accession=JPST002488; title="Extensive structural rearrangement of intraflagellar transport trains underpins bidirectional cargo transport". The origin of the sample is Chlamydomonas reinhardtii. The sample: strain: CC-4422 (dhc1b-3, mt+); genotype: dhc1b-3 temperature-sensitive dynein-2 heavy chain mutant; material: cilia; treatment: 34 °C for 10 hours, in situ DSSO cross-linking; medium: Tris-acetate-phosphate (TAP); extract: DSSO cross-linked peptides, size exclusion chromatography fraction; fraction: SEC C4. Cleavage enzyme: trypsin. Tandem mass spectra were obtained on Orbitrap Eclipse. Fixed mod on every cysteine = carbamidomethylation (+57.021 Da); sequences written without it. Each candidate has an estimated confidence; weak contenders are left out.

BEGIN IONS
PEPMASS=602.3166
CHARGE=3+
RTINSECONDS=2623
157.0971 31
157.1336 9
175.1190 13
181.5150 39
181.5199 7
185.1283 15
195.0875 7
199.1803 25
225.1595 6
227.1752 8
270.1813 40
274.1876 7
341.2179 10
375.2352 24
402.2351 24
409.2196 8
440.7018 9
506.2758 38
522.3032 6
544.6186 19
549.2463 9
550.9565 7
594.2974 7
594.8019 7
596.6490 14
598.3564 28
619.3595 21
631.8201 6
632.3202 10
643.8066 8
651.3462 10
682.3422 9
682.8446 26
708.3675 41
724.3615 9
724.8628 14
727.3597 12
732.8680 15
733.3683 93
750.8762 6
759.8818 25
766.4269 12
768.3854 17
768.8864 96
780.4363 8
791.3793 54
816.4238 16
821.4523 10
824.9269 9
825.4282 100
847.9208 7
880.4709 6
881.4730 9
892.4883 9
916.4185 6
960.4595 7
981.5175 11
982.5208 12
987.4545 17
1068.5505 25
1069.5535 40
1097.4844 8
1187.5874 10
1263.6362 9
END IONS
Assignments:
175.1190	y1 +R
274.1876	y2 +V
375.2352	y3 +T
506.2758	y4 +M
619.3595	y5 +L
766.4269	y6 +F
880.4709	y7 +N
981.5175	y8 +T
1068.5505	y9 +S
631.8201	y11(2+) +GH
682.3422	y12(2+) +T
732.8680	y13(2+) +T
768.3854	y14(2+) +A
824.9269	y15(2+) +L
157.0971	b2 +GV
270.1813	b3 +L
341.2179	b4 +A
594.2974	y10-H2O(2+)
594.8019	y10-H2O(2+) iso1
982.5208	y8 iso1
Putative peptide: GVLATTGHSTNFLMTVR - 0.99
Theoretical neutral mass: 1803.9302 Da
Error: -1.2 ppm
Matched intensity: 26%
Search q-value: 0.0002
Neutral mass: 1803.928 Da